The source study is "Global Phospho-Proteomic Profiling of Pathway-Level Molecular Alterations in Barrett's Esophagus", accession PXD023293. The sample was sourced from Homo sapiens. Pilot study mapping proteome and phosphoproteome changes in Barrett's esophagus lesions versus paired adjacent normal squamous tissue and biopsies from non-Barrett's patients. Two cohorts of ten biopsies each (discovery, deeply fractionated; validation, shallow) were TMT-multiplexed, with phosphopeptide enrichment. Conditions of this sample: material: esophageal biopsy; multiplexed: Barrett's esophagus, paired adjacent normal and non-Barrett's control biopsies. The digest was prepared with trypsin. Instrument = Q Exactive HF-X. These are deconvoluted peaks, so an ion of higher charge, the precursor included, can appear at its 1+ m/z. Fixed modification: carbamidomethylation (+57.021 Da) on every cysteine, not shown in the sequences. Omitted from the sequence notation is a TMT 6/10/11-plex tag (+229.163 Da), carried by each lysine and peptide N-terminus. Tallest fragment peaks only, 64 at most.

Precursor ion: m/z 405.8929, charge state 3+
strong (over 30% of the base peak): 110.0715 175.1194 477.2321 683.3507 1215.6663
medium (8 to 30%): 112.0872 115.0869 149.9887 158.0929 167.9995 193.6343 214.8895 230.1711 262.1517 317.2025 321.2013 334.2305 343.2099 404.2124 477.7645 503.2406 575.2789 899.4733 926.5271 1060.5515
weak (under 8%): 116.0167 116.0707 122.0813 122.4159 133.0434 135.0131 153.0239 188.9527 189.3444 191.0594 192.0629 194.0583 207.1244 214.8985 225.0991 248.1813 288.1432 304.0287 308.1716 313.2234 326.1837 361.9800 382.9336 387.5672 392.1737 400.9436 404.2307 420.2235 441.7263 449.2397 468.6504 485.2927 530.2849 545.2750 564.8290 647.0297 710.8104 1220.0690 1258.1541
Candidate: SPARPSESR
Posterior probability: 95%
Other possibilities: -
PTMs: only the fixed ones
Explained intensity: 39%
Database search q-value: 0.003
Species: Homo sapiens
Precursor neutral mass: 1214.657 Da
Order not fixed by the main ion series: P2-A3, P5-E7
Explained peaks: precursor = 1215.6663, y(1) = 175.1194, y(5) = 575.2789, b(1) = 317.2025, y(2) = 262.1517, immonium R-NH3 = 112.0872, whole tag = 230.1711, b(4)²⁺ = 321.2013, y(1)-NH3 = 158.0929, b(7)²⁺ = 477.7645, y(8) = 899.4733, y(8)-NH3²⁺ = 441.7263, b(3) = 485.2927, y(5)²⁺ = 288.1432